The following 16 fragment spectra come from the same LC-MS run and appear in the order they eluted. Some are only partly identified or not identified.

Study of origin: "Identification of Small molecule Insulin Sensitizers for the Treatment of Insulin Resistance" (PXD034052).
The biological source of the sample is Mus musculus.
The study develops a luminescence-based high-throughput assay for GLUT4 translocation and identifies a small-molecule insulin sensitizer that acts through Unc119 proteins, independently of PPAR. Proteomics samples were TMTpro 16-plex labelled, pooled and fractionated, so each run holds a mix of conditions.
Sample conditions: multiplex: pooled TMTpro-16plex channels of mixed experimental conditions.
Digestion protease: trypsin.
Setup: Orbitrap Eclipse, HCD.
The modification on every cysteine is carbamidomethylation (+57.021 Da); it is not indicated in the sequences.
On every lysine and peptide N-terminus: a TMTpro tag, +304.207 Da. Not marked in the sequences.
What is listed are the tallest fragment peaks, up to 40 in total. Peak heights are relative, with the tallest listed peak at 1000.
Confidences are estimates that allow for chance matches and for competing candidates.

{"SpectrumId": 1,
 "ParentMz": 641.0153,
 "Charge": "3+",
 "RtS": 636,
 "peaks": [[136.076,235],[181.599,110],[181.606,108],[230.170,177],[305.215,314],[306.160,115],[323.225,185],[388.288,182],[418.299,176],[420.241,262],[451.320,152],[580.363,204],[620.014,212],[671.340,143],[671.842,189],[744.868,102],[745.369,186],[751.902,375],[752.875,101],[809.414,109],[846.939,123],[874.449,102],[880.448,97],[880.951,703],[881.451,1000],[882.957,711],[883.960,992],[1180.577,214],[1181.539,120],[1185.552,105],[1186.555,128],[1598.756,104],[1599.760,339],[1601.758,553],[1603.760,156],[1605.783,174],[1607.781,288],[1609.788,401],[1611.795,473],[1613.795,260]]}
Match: ITHTGQVYDEK with a sodium ion in place of a proton (+21.982 Da); the site is not settled - 40%; alternatively anything else - 60%
Peaks accounted for:
Y immonium 136.076
tag ion 305.215
b1 418.299
y1 451.320
y2 580.363
b9^2+ 671.340
b9^2+ 13C 671.842

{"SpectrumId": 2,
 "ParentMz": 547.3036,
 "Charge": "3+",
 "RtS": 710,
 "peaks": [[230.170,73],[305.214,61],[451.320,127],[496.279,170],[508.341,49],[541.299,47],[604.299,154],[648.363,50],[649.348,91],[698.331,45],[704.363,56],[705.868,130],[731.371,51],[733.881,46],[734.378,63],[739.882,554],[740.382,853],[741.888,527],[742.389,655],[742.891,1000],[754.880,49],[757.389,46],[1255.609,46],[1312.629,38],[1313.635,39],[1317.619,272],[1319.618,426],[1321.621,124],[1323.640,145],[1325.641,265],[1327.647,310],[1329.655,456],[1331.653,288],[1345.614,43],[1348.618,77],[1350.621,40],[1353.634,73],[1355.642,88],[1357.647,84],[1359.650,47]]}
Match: no peptide assigned

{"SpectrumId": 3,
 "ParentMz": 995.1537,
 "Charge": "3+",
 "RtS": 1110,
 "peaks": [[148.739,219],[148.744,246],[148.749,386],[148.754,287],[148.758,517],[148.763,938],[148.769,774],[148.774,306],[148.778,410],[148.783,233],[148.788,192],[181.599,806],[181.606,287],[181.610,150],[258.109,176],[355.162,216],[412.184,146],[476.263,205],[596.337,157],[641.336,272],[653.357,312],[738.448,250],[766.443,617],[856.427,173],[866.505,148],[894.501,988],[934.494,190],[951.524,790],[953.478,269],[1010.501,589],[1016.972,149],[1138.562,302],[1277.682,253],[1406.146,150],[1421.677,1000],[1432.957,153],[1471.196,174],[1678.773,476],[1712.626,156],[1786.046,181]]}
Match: GFSGLQGPP[+15.9949]GSP[+15.9949]GSPGEQGPSGASGPAGPR - 35%; alternatively anything else - 65%
Peaks accounted for:
internal-EQ 258.109
internal-PP[+15.9949]GS 355.162
internal-PGEQ 412.184
b3 596.337
y7 641.336
b4 653.357
a5 738.448
b5 766.443
y10 856.427
a6 866.505
b6 894.501
b7-17 934.494
b7 951.524
y11 953.478
y12 1010.501
y23^2+ 1016.972
y13 1138.562
y16 1421.677
y19 1678.773

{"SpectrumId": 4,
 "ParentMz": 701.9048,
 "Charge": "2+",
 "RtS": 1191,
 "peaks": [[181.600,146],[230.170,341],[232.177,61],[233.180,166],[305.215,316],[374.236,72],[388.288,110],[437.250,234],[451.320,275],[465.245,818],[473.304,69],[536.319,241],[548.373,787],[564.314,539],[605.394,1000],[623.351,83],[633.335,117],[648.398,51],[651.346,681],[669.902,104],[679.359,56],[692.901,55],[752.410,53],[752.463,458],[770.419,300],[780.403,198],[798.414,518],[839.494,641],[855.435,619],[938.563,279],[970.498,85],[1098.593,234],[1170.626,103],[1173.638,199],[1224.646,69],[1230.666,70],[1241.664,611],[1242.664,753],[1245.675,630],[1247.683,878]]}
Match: CVSFGPK - 99%
PTMs: only the fixed ones | Monoisotopic mass: 1401.7936 Da | Share of listed intensity explained: 63% | Protein: Heat shock 70 kDa protein 4 (Hspa4, Q61316) | Taxon: Mus musculus
Peaks accounted for:
tag ion 305.215
a1 437.250
y1 451.320
b1 465.245
a2 536.319
y2 548.373
b2 564.314
y3 605.394
a3 623.351
b3-18 633.335
b3 651.346
prec-18^2+ 692.901
y4 752.463
a4 770.419
b4-18 780.403
b4 798.414
y5 839.494
b5 855.435
y6 938.563

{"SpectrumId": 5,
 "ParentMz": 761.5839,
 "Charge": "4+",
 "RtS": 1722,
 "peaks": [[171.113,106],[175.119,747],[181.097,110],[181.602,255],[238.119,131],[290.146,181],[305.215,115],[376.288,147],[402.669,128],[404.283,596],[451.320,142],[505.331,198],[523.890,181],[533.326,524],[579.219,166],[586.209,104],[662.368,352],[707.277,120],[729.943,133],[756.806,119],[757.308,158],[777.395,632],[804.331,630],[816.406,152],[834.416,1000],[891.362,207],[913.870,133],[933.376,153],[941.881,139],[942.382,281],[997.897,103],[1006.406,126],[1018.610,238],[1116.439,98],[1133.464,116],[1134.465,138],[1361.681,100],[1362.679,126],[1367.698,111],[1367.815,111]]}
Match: VEEDGPTEGPTDILDQNSPQCEDR with a calcium ion in place of two protons (+37.947 Da) (unlocalised) - 90%
Protein: Leucine-rich repeat flightless-interacting protein 1 (Lrrfip1, Q3UZ39) | Taxon: Mus musculus
Peaks accounted for:
y1 175.119
y2 290.146
tag ion 305.215
a1 376.288
y6^2+ 402.669
b1 404.283
a2 505.331
b2 533.326
y4 579.219
b3 662.368
y5 707.277
y12^2+ 756.806
y12^2+ 13C 757.308
b4 777.395
y6 804.331
b5-18 816.406
b5 834.416
y7 891.362
y16-17^2+ 933.376
y16^2+ 941.881
y16^2+ 13C 942.382
y17-17^2+ 997.897
y17^2+ 1006.406
y9-17 1116.439
y9 1133.464
y9 13C 1134.465

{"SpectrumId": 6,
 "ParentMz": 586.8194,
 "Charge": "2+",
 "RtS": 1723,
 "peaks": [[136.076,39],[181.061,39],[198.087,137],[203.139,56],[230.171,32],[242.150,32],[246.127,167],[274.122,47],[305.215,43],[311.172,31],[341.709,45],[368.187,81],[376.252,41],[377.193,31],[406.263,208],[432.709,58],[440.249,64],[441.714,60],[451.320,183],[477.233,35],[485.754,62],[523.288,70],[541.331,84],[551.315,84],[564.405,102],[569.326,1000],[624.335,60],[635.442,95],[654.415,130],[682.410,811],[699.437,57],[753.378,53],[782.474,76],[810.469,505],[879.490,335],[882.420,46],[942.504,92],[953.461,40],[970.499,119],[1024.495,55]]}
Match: TYIQCIA - 95%
PTMs: only the fixed ones | Monoisotopic mass: 1171.6232 Da | Share of listed intensity explained: 66% | Protein: Cullin-associated NEDD8-dissociated protein 1 (Cand1, Q6ZQ38) | Taxon: Mus musculus
Peaks accounted for:
Y immonium 136.076
y2 203.139
internal-IQ 242.150
internal-CI-28 246.127
internal-CI 274.122
tag ion 305.215
b1 406.263
a2 541.331
b2-18 551.315
b2 569.326
a3 654.415
b3 682.410
a4 782.474
b4 810.469
a5 942.504
b5 970.499

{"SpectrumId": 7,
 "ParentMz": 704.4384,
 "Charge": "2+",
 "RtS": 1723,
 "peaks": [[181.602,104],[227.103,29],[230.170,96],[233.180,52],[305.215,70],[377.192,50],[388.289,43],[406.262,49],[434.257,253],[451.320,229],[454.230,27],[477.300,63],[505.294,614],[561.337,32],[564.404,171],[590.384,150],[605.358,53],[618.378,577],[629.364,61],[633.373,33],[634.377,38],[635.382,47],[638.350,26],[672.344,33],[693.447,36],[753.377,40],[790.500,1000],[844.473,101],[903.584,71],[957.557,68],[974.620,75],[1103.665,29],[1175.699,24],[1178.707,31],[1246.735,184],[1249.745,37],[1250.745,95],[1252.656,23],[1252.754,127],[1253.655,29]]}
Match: EAIPELK - 98%
PTMs: only the fixed ones | Monoisotopic mass: 1406.8630 Da | Share of listed intensity explained: 73%
Peaks accounted for:
internal-PE 227.103
tag ion 305.215
a1 406.262
b1 434.257
y1 451.320
a2 477.300
b2 505.294
y2 564.404
a3 590.384
b3 618.378
y3 693.447
y4 790.500
b5 844.473
y5 903.584
b6 957.557
y6 974.620

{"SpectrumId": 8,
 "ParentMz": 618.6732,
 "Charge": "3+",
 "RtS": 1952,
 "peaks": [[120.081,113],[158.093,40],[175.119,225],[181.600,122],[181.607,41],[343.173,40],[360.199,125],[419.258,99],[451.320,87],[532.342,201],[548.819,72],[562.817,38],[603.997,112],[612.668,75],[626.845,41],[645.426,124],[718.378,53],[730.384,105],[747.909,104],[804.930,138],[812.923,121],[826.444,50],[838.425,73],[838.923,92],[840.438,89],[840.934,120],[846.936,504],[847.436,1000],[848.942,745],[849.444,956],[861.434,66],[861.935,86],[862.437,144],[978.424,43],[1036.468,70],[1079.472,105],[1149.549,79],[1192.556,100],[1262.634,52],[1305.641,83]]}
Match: NILLTNEQLENAR with a sodium ion in place of a proton (+21.982 Da); the site is not settled - 90%
Protein: Sideroflexin-1 (Sfxn1, Q99JR1) | Taxon: Mus musculus
Peaks accounted for:
y1-17 158.093
y1 175.119
y3-17 343.173
y3 360.199
b1 419.258
b2 532.342
prec-18^3+ 612.668
b3 645.426
y12^2+ 718.378
y6 730.384
y8-17 978.424
y9-17 1079.472
y10-17 1192.556
y11-17 1305.641

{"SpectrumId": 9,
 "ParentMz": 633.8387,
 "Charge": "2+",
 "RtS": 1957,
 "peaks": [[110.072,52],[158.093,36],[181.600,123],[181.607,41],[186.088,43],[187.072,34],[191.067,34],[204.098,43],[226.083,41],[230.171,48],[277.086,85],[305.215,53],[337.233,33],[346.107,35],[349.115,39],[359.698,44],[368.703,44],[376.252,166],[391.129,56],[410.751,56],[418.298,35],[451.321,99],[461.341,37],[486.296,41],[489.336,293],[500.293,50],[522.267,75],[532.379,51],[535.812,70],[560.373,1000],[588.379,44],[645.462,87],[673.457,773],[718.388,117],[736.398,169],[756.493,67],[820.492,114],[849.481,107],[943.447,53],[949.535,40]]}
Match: GCITIIGGGD - 75%; alternatively anything else - 25%
Peaks accounted for:
y2 191.067
tag ion 305.215
b2 522.267
b4-18 718.388
b4 736.398
b5 849.481

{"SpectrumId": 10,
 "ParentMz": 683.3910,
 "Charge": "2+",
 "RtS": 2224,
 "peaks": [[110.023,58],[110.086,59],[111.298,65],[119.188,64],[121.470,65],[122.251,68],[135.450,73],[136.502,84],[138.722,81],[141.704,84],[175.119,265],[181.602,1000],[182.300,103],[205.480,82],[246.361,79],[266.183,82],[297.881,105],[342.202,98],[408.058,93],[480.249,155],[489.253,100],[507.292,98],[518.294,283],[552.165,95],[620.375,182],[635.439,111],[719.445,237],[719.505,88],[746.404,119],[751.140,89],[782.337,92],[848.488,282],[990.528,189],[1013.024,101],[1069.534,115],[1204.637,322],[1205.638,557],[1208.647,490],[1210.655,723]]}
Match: AMLVEITER - 99%
PTMs: only the fixed ones | Monoisotopic mass: 1364.7658 Da | Share of listed intensity explained: 25% | Protein: tRNA N6-adenosine threonylcarbamoyltransferase (Osgep, Q8BWU5) | Taxon: Mus musculus
Peaks accounted for:
y1 175.119
internal-LVE 342.202
b2 507.292
y4 518.294
b3 620.375
b4 719.445
y6 746.404
b5 848.488
y8 990.528

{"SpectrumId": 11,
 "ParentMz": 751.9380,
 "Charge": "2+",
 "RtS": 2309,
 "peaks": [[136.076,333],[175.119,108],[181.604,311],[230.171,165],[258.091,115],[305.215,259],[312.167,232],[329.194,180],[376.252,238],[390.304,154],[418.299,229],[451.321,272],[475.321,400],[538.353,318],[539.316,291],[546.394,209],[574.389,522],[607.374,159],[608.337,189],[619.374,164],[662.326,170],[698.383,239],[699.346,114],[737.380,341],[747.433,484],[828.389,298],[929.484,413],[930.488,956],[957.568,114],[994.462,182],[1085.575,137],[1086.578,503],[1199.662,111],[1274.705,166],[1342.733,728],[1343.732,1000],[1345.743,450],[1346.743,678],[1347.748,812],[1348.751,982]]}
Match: LGVPGLP[+15.9949]GYPGR - 70%; alternatively anything else - 30%
Peaks accounted for:
Y immonium 136.076
y1 175.119
tag ion 305.215
y3-17 312.167
y3 329.194
a1 390.304
b1 418.299
b2 475.321
a3 546.394
b3 574.389
y6 662.326
y9 929.484
y11 1085.575

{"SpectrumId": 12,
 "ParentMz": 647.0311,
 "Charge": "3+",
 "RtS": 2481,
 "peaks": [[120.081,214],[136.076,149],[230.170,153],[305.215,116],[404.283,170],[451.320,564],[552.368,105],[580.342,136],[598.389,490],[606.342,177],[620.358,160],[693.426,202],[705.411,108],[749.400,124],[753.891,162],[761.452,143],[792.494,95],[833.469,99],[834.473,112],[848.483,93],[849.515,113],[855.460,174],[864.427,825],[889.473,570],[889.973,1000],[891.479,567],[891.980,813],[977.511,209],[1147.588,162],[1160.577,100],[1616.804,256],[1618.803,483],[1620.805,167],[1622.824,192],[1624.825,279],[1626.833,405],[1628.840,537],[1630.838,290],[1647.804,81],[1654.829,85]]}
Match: GFALVGVGSEASSK, carrying a sodium ion in place of a proton (+21.982 Da) at an undetermined site - 40%; alternatively anything else - 60%
Peaks accounted for:
F immonium 120.081
tag ion 305.215
y1 451.320
b3 580.342
b4 693.426
b5 792.494
b6 849.515
y9 1147.588

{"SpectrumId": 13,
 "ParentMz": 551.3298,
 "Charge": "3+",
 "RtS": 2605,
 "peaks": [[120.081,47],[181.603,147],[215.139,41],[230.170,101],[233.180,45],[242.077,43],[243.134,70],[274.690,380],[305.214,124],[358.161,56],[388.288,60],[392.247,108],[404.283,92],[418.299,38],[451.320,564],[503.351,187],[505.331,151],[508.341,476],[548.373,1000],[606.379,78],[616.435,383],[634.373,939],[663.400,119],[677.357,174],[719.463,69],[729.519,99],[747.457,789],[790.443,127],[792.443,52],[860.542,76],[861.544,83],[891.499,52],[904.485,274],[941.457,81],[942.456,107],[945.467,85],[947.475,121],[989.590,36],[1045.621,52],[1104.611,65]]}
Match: SLELLEDPK - 99%
PTMs: only the fixed ones | Monoisotopic mass: 1650.9689 Da | Share of listed intensity explained: 63% | Protein: Nuclear protein localization protein 4 homolog (Nploc4, P60670) | Taxon: Mus musculus
Peaks accounted for:
internal-LE-28 215.139
internal-LE 243.134
y2^2+ 274.690
tag ion 305.214
internal-LED 358.161
b1 392.247
y1 451.320
b2 505.331
y2 548.373
a3 606.379
b3 634.373
y3 663.400
a4 719.463
b4 747.457
y4 792.443
b5 860.542
b5 13C 861.544
b6 989.590
b7 1104.611

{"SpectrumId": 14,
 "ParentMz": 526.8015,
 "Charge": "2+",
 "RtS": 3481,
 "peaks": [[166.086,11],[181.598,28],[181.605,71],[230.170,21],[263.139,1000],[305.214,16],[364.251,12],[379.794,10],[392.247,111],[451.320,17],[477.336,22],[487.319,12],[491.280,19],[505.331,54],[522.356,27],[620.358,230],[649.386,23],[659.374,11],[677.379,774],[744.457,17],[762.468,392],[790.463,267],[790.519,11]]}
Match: SLDGIPF - 99%
PTMs: only the fixed ones | Monoisotopic mass: 1051.5875 Da | Share of listed intensity explained: 93% | Protein: Lipoma-preferred partner homolog (Lpp, Q8BFW7) | Taxon: Mus musculus
Peaks accounted for:
y1 166.086
y2 263.139
tag ion 305.214
a1 364.251
b1 392.247
a2 477.336
b2-18 487.319
b2 505.331
b3 620.358
a4 649.386
b4-18 659.374
b4 677.379
a5 762.468
b5 790.463

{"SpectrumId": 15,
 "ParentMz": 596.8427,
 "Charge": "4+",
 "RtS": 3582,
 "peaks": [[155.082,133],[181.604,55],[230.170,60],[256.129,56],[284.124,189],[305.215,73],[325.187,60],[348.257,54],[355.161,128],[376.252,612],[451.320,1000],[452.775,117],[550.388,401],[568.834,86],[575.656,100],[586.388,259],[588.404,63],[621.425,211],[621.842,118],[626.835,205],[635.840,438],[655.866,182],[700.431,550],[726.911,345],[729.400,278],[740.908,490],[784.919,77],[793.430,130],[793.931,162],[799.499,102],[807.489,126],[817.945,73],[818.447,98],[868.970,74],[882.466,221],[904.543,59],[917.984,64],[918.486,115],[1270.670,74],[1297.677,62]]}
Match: unidentified

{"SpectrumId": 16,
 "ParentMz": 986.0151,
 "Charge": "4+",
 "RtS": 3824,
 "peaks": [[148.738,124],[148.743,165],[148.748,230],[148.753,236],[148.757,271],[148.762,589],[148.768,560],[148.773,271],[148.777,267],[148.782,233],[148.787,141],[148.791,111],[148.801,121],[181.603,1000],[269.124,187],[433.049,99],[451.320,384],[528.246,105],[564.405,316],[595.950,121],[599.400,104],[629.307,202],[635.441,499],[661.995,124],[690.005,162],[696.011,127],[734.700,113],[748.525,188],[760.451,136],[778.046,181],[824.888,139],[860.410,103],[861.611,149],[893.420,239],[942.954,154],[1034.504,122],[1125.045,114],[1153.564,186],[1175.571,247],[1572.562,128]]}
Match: VQLDCRECPEGHVVTYTPMAPGNYLIAIK picked at isotope +1 - 45%; alternatively VQLDCRECPEGHVVTYTPMAPGN[+0.9840]YLIAIK - 45%
Protein: Filamin-C (Flnc, Q8VHX6) | Taxon: Mus musculus
Peaks accounted for, assuming the first:
internal-PGN 269.124
y1 451.320
y2 564.405
b12^3+ 595.950
y3 635.441
b14^3+ 661.995
y4 748.525
b4 760.451
b11^2+ 824.888
y5 861.611
b12^2+ 893.420
b13^2+ 942.954
b15-17^2+ 1034.504